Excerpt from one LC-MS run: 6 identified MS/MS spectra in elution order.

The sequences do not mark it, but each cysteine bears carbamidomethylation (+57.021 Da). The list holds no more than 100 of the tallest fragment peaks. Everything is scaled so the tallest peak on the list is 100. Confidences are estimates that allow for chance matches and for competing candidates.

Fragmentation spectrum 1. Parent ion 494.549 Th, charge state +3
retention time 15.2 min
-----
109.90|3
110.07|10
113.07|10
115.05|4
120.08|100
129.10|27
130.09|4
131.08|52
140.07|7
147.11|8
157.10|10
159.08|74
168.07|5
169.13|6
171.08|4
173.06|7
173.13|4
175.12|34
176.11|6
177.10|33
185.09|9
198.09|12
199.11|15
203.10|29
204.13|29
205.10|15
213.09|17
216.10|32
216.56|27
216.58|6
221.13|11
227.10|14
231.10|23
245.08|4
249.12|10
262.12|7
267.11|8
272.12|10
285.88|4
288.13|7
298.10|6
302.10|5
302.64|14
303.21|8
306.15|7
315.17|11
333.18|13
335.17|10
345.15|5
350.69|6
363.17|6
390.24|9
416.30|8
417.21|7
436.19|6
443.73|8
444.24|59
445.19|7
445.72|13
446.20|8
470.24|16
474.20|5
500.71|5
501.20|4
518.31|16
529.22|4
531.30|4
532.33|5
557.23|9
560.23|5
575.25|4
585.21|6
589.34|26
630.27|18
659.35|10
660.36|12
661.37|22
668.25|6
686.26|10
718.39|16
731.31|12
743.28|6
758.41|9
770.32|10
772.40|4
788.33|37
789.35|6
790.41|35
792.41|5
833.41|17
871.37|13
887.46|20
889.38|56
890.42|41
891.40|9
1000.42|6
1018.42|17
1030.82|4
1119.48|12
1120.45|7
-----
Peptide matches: {"TGGFTETGTCHEGK": 0.99}
Peak annotations:
| m/z | ion |
|---|---|
| 147.11 | y1 |
| 204.13 | y2 |
| 333.18 | y3 |
| 470.24 | y4 |
| 630.27 | y5 |
| 731.31 | y6 |
| 788.33 | y7 |
| 889.38 | y8 |
| 445.19 | y8^2+ |
| 1018.42 | y9 |
| 1119.48 | y10 |
| 560.23 | y10^2+ |
| 159.08 | b2 |
| 216.10 | b3 |
| 363.17 | b4 |
| 575.25 | b11^2+ |
| 129.10 | y1-H2O |
| 130.09 | y1-NH3 |
| 315.17 | y3-H2O |
| 770.32 | y7-H2O |
| 871.37 | y8-H2O |
| 436.19 | y8-H2O^2+ |
| 1000.42 | y9-H2O |
| 500.71 | y9-H2O^2+ |
| 501.20 | y9-NH3^2+ |
| 198.09 | b3-H2O |
| 345.15 | b4-H2O |
| 446.20 | b5-H2O |
| 131.08 | a2 |
| 335.17 | a4 |
| 115.05 | internal GG |
| 177.10 | internal GF-CO |
| 203.10 | internal TE-CO |
| 205.10 | internal GF |
| 213.09 | internal TE-H2O |
| 221.13 | internal FT-CO |
| 231.10 | internal TE |
| 249.12 | internal FT |
| 262.12 | internal GGF |
| 267.11 | internal HE |
| 288.13 | internal GFT-H2O |
| 298.10 | internal CH |
| 306.15 | internal GFT |
| 110.07 | imm. H |
| 120.08 | imm. F |

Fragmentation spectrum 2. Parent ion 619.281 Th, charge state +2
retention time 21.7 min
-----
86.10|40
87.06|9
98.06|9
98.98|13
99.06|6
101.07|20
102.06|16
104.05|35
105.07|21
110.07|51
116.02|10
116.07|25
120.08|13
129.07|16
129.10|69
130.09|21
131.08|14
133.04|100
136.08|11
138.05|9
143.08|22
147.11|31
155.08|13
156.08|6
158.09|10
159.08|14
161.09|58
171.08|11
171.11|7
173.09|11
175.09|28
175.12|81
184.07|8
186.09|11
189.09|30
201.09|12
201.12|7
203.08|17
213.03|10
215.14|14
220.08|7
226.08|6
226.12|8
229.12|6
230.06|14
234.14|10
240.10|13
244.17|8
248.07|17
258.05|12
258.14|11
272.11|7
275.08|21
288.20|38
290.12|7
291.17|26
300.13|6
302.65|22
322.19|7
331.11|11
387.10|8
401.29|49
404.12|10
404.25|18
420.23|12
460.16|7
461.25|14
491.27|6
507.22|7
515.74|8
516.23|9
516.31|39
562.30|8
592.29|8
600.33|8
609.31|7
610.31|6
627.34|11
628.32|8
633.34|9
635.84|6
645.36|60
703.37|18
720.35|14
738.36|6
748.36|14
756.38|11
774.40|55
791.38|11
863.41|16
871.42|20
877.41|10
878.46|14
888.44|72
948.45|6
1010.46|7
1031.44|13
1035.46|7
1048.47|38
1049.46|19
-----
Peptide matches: {"MASAEDAAACIK": 0.90}
Peak annotations:
| m/z | ion |
|---|---|
| 147.11 | y1 |
| 420.23 | y3 |
| 491.27 | y4 |
| 562.30 | y5 |
| 633.34 | y6 |
| 748.36 | y7 |
| 877.41 | y8 |
| 948.45 | y9 |
| 1035.46 | y10 |
| 203.08 | b2 |
| 290.12 | b3 |
| 129.10 | y1-H2O |
| 130.09 | y1-NH3 |
| 272.11 | b3-H2O |
| 175.09 | a2 |
| 86.10 | imm. L/I |
| 102.06 | imm. E |
| 104.05 | imm. M |
| 133.04 | imm. C(cam) |
Probably mixed in: TSCNEEDILR/2 at m/z 618.78, with y1 175.12, b2 189.09, y2 288.20, y3 401.29, y4 516.31, y5 645.36, y6 774.40, y7 888.44, y8 1048.47

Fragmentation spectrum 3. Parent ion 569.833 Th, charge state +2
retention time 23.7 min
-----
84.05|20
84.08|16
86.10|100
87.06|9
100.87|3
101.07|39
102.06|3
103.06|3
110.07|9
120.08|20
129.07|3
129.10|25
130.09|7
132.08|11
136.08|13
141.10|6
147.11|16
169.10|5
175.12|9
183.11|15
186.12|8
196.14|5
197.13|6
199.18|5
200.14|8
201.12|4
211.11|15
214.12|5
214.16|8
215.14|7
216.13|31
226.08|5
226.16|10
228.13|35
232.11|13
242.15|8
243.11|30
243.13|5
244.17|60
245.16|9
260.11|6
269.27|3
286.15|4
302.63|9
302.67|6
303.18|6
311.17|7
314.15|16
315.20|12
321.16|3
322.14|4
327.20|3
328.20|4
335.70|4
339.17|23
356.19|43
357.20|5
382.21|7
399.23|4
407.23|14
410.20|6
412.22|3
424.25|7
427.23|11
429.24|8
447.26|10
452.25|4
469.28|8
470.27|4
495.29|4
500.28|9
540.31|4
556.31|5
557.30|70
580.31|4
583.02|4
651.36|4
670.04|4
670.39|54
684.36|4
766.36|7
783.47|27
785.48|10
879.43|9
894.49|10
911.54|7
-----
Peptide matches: {"LNQLLGANAPK": 0.99}
Peak annotations:
| m/z | ion |
|---|---|
| 147.11 | y1 |
| 244.17 | y2 |
| 315.20 | y3 |
| 429.24 | y4 |
| 500.28 | y5 |
| 557.30 | y6 |
| 670.39 | y7 |
| 335.70 | y7^2+ |
| 783.47 | y8 |
| 911.54 | y9 |
| 228.13 | b2 |
| 356.19 | b3 |
| 469.28 | b4 |
| 129.10 | y1-H2O |
| 130.09 | y1-NH3 |
| 226.16 | y2-H2O |
| 412.22 | y4-NH3 |
| 211.11 | b2-NH3 |
| 339.17 | b3-NH3 |
| 452.25 | b4-NH3 |
| 200.14 | a2 |
| 328.20 | a3 |
| 129.07 | internal GA |
| 141.10 | internal AP-CO |
| 169.10 | internal AP |
| 214.16 | internal QL-CO |
| 242.15 | internal QL |
| 243.11 | internal NQ |
| 314.15 | internal GANA |
| 84.05 | imm. Q-NH3 |
| 84.08 | imm. K-NH3 |
| 86.10 | imm. L/I |
| 87.06 | imm. N |
| 101.07 | imm. Q |

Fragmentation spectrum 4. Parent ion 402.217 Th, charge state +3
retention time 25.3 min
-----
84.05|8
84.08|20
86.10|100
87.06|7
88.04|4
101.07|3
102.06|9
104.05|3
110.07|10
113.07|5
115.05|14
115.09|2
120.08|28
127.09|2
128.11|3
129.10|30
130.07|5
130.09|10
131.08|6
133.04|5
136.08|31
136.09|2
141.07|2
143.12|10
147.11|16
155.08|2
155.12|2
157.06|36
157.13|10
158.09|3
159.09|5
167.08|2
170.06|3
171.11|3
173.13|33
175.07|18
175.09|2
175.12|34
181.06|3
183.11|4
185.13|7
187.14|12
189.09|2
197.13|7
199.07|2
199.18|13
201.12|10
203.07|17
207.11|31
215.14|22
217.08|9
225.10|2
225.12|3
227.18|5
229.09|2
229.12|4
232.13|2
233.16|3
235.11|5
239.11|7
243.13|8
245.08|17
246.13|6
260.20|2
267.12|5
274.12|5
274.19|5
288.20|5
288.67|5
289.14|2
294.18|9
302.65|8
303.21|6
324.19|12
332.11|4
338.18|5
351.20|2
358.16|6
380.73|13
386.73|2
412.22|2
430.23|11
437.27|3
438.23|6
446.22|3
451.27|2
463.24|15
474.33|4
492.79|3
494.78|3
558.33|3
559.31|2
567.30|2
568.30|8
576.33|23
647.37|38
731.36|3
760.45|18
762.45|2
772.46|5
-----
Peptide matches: {"SDELLALCKR": 0.99}
Peak annotations:
| m/z | ion |
|---|---|
| 175.12 | y1 |
| 303.21 | y2 |
| 463.24 | y3 |
| 232.13 | y3^2+ |
| 576.33 | y4 |
| 288.67 | y4^2+ |
| 647.37 | y5 |
| 324.19 | y5^2+ |
| 760.45 | y6 |
| 380.73 | y6^2+ |
| 437.27 | y7^2+ |
| 559.31 | y9^2+ |
| 203.07 | b2 |
| 332.11 | b3 |
| 158.09 | y1-NH3 |
| 446.22 | y3-NH3 |
| 492.79 | y8-H2O^2+ |
| 175.07 | a2 |
| 358.16 | internal DEL |
| 84.05 | imm. E-H2O |
| 84.08 | imm. K-NH3 |
| 86.10 | imm. L/I |
| 88.04 | imm. D |
| 102.06 | imm. E |
| 133.04 | imm. C(cam) |

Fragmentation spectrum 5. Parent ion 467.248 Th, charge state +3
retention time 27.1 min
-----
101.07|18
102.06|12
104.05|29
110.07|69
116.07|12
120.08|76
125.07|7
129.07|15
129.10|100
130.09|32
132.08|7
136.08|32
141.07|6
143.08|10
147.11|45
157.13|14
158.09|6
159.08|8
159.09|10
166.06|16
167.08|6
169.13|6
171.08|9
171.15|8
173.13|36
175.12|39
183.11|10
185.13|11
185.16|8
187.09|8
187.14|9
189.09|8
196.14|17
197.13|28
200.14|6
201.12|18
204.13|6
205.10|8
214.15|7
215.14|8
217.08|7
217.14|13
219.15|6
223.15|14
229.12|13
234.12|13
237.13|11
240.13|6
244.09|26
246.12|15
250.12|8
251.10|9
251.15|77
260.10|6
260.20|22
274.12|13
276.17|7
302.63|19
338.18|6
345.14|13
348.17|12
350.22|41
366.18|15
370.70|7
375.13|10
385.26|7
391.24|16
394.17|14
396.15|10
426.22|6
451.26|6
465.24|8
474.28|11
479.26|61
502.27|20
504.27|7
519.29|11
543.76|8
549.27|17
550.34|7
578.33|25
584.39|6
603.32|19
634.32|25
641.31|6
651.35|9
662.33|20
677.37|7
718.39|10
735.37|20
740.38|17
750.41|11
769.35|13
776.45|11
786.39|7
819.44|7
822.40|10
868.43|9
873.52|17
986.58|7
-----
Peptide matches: {"LHVEVSTDQMLK": 0.99}
Peak annotations:
| m/z | ion |
|---|---|
| 147.11 | y1 |
| 260.20 | y2 |
| 391.24 | y3 |
| 519.29 | y4 |
| 634.32 | y5 |
| 735.37 | y6 |
| 822.40 | y7 |
| 251.15 | b2 |
| 350.22 | b3 |
| 479.26 | b4 |
| 240.13 | b4^2+ |
| 578.33 | b5 |
| 129.10 | y1-H2O |
| 130.09 | y1-NH3 |
| 502.27 | y4-NH3 |
| 223.15 | a2 |
| 451.26 | a4 |
| 550.34 | a5 |
| 345.14 | internal TDQ |
| 348.17 | internal HVE-H2O |
| 366.18 | internal HVE |
| 375.13 | internal DQM |
| 465.24 | internal HVEV |
| 101.07 | imm. Q |
| 102.06 | imm. E |
| 104.05 | imm. M |
| 110.07 | imm. H |

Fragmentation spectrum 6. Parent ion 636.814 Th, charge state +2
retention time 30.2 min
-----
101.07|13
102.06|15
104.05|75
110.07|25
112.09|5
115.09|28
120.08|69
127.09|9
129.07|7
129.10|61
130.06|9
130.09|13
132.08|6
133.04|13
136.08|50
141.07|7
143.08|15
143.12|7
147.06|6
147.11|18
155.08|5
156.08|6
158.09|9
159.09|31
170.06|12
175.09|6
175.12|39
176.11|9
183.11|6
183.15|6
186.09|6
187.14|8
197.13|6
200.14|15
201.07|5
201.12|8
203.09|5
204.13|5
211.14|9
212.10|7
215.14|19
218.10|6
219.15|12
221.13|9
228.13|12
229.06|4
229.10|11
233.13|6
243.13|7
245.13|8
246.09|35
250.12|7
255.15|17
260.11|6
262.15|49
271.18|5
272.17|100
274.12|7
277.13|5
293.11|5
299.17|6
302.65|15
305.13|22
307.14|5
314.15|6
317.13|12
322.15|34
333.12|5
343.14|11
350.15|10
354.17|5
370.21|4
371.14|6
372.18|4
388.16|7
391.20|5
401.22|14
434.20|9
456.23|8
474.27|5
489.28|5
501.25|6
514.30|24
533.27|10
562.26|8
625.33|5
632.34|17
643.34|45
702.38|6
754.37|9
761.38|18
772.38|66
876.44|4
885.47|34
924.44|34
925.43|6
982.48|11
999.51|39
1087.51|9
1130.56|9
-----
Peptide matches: {"AAMNLEEIEPR": 0.99}
Peak annotations:
| m/z | ion |
|---|---|
| 175.12 | y1 |
| 272.17 | y2 |
| 401.22 | y3 |
| 514.30 | y4 |
| 643.34 | y5 |
| 772.38 | y6 |
| 885.47 | y7 |
| 999.51 | y8 |
| 143.08 | b2 |
| 274.12 | b3 |
| 388.16 | b4 |
| 501.25 | b5 |
| 158.09 | y1-NH3 |
| 255.15 | y2-NH3 |
| 625.33 | y5-H2O |
| 754.37 | y6-H2O |
| 982.48 | y8-NH3 |
| 371.14 | b4-NH3 |
| 115.09 | a2 |
| 317.13 | internal AMN |
| 102.06 | imm. E |
| 104.05 | imm. M |
| 112.09 | imm. R-NH3 |
Probably mixed in: WYYEVVGDSR/2 at m/z 637.29, with y2 262.15, b2 350.15, y4 434.20, y5 533.27, y6 632.34, y7 761.38, y8 924.44, y9 1087.51

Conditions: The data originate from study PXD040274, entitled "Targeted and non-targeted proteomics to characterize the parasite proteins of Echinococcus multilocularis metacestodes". Sampled organism(s): Echinococcus multilocularis. Conditions of this sample: material: metacestode vesicle tissue; method: nanoLC C18, Q Exactive, data-dependent label-free. Cleavage enzyme: trypsin. Fragmentation technique: HCD.